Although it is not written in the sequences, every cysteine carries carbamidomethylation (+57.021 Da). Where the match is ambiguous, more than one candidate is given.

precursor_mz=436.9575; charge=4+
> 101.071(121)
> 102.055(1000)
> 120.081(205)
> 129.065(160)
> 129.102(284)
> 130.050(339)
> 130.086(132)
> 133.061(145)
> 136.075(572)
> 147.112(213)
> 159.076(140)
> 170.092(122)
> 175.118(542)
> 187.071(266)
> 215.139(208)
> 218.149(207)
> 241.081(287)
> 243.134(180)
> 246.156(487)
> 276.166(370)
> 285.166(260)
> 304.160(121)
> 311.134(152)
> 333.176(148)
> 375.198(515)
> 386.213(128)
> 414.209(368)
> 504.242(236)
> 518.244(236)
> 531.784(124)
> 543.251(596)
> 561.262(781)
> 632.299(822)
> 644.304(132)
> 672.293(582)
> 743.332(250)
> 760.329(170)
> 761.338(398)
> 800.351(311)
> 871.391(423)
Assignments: Q immonium 101.071, E immonium 102.055, int AG 129.065, int GE-CO 159.076, y1 175.118, int GE 187.071, int LE-CO 215.139, int LE 243.134, y2 246.156, b2 285.166, y3 375.198, a3 386.213, b3 414.209, y4 504.242, b4 543.251, y5 561.262, y6 632.299, b5 672.293, b6 743.332, y7 761.338, b7 800.351, b8 871.391
Top candidate: RQEEEAGALEAGEEAR (firm)
Formula: C69H113N23O30
Error: -0.8 ppm
Bond coverage: 14 of 15
Organism: Homo sapiens

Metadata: organism=Homo sapiens. For digestion, trypsin was used. How were the ions fragmented? By HCD.